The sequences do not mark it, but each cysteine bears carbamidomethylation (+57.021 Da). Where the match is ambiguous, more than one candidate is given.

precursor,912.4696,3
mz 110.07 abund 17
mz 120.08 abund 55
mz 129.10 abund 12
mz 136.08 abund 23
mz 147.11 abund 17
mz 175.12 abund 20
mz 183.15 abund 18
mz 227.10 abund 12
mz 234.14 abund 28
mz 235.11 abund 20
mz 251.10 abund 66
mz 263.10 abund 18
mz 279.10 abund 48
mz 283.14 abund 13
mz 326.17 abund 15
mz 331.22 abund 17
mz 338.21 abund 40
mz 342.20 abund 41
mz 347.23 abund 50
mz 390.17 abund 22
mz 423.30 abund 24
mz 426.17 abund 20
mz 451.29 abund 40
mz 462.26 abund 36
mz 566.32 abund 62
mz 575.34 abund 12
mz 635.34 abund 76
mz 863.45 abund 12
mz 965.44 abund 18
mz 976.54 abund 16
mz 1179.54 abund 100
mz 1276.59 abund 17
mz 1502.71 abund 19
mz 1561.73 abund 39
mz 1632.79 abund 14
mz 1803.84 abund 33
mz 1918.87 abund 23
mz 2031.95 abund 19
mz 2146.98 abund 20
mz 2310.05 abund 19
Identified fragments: y1 = 147.11, y5 = 635.34, y7 = 863.45, y8 = 976.54, b2 = 263.10, b8 = 965.44, b10 = 1179.54, b11 = 1276.59, b14 = 1561.73, y1-H2O = 129.10, a2 = 235.11, int(DPI) = 326.17, int(LID) = 342.20, int(PEY) = 390.17, H immonium = 110.07, F immonium = 120.08, Y immonium = 136.08
Peptide: DFVDHITHVDPIDGVVLIDPEYVK 90%
Mods: none | Error: +0.6 ppm | Share of listed intensity explained: 44% | Observed mass: 2734.387 Da | Stretches of unproven order: D1-F2, V3-H8, V9-D10, I12-G14, I18-D19, P20-V23

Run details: The study covers Spodoptera frugiperda and Trichoplusia ni. Recorded for this sample: strain: Sf21; material: cells; extract: tryptic peptides, high pH reversed-phase prefractionated; method: MaxQuant Andromeda peak list, HCD FTMS. The protein sample was treated with trypsin for digestion. Processing: isotope clusters collapsed and converted to charge 1; other peaks left as measured.